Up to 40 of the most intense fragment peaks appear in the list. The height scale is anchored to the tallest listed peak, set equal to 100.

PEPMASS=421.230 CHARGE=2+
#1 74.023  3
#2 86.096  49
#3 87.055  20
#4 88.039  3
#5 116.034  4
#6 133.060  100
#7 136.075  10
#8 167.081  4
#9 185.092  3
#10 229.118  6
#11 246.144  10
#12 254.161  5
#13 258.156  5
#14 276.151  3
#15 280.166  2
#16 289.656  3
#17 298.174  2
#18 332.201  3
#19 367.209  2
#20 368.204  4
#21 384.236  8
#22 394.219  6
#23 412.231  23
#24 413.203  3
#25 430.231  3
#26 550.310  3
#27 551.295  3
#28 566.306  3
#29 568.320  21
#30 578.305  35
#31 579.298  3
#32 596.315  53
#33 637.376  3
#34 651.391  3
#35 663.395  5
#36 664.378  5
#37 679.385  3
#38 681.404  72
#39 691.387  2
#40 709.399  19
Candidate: RPGTPSLN, 0.95
Molecular formula: C35H60N12O12
Cleavages seen: 4 of 7
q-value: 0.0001
Precursor neutral mass: 840.445 Da
Peptide ends: one end was not made by the enzyme
Order not fixed by the main ion series: R1-P2, G3-T4, P5-S6
Peak assignments: y1 133.060, a7 681.404, b6 596.315, imm(L/I) 86.096, b6-18 578.305, b4 412.231, a6 568.320, imm(N) 87.055, b7 709.399, y2 246.144, a4 384.236, b4-18 394.219, y2-17 229.118, b2 254.161, y1-17 116.034, int. PS-18 167.081, y4 430.231, int. PS 185.092, y4-17 413.203, b6-18(2+) 289.656, int. PSL-18 280.166, int. PSL 298.174, b7-18 691.387

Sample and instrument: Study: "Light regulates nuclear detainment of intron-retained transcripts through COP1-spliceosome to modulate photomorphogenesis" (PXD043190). Sample: Arabidopsis thaliana. The sample: genotype: DCS3 overexpression (HA tag); treatment: immunoprecipitation bait DCS3 (HA tag). Digestion enzyme: trypsin. Recorded with HCD fragmentation (instrument: Orbitrap Fusion).